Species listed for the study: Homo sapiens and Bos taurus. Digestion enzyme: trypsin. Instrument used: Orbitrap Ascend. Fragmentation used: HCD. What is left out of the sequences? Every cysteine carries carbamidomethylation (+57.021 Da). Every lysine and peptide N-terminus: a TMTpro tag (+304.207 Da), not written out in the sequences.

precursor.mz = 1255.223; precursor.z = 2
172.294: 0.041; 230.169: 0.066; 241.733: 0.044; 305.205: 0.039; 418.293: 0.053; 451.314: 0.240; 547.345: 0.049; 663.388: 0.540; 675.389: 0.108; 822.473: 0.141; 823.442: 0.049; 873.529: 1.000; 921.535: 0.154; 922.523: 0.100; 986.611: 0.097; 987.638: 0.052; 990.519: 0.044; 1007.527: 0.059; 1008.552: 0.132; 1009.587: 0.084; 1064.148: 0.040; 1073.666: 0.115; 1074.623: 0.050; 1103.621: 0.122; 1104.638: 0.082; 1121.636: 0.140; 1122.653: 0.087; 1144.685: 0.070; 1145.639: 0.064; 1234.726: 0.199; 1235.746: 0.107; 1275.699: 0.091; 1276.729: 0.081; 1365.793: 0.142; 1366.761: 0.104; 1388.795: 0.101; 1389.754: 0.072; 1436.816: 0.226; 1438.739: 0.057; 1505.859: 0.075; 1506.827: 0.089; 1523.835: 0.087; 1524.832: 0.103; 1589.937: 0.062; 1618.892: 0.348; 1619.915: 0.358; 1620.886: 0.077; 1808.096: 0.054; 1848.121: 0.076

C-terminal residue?
Lysine, i.e. K.

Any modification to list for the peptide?
No modifications to list.

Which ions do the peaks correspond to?
451.314 is y1 +K | 663.388 is y3 +PD | 873.529 is y5 +PL | 986.611 is y6 +I | 1073.666 is y7 +S | 1144.685 is y8 +A | 1275.699 is y9 +M | 1388.795 is y10 +L | 418.293 is b1 +L | 547.345 is b2 +E | 675.389 is b3 +Q | 822.473 is b4 +F | 921.535 is b5 +V | 1008.552 is b6 +S | 1121.636 is b7 +I | 1234.726 is b8 +L | 1365.793 is b9 +M | 1436.816 is b10 +A | 1523.835 is b11 +S | 1103.621 is b7-H2O | 1104.638 is b7-NH3 | 1505.859 is b11-H2O | 1506.827 is b11-NH3 | 1618.892 is b12-H2O | 1619.915 is b12-NH3 | 1524.832 is b11 isotope

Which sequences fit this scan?
LEQFVSILMASIPLPDK [very high]

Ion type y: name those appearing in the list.
y1, y3, y5, y6, y7, y8, y9 and y10.

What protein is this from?
Purine nucleoside phosphorylase (PNP, P00491, Homo sapiens), residues 271 to 287.

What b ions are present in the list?
b1, b2, b3, b4, b5, b6, b7, b8, b9, b10 and b11.